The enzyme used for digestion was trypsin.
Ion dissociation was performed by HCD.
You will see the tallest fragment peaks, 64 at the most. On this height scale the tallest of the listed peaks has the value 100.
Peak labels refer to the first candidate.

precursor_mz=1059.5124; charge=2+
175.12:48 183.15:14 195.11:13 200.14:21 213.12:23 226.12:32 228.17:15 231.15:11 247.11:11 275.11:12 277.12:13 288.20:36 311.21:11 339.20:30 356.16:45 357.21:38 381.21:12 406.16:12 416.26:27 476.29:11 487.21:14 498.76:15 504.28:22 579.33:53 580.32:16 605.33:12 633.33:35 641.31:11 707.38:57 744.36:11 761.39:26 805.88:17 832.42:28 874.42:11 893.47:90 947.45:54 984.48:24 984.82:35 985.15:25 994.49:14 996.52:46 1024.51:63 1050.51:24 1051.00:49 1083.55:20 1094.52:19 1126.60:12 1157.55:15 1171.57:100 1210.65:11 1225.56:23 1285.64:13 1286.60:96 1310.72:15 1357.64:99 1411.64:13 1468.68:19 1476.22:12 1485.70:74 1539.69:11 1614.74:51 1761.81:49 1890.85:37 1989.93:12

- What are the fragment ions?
  * 175.12 = y1
* 288.20 = y2
* 416.26 = y3
* 579.33 = y4
* 707.38 = y5
* 893.47 = y6
* 1024.51 = y7
* 1171.57 = y8
* 1286.60 = y9
* 1357.64 = y10
* 1485.70 = y11
* 1614.74 = y12
* 1761.81 = y13
* 1890.85 = y14
* 1989.93 = y15
* 228.17 = b2
* 357.21 = b3
* 504.28 = b4
* 633.33 = b5
* 761.39 = b6
* 832.42 = b7
* 947.45 = b8
* 1094.52 = b9
* 1225.56 = b10
* 1411.64 = b11
* 1539.69 = b12
* 1468.68 = y11-NH3
* 339.20 = b3-H2O
* 744.36 = b6-NH3
* 476.29 = a4
* 605.33 = a5
* 1050.51 = precursor-H2O 2+
* 1051.00 = precursor-NH3 2+
* 277.12 = internal EF
* 406.16 = internal EFE

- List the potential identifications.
  KVEFEQADFMWQYQLR
Certainty: 99%
Runners-up: none in contention

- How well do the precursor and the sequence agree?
  Since the calculated m/z is 1059.5093, the error works out to +2.9 ppm.

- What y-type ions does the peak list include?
  y1, y2, y3, y4, y5, y6, y7, y8, y9, y10, y11, y12, y13, y14 and y15.

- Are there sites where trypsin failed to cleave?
  It contains 1, located after K1.